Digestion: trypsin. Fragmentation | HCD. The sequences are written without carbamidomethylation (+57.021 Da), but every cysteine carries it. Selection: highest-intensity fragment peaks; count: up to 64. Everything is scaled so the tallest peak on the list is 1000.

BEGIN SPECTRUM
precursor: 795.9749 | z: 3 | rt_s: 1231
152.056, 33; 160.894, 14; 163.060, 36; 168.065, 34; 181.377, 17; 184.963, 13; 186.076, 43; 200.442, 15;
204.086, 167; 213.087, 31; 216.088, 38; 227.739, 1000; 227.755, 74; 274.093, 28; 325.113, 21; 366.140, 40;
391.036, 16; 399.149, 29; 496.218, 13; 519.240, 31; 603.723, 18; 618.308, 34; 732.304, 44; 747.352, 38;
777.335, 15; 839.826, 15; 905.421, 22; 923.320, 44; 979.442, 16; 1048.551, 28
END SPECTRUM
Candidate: QDESSSSSDPDADCSAEVDEQK [low]
Assigned peaks:
b9: 923.320
y13++: 732.304
y6: 747.352
y5: 618.308
y4: 519.240
y8: 905.421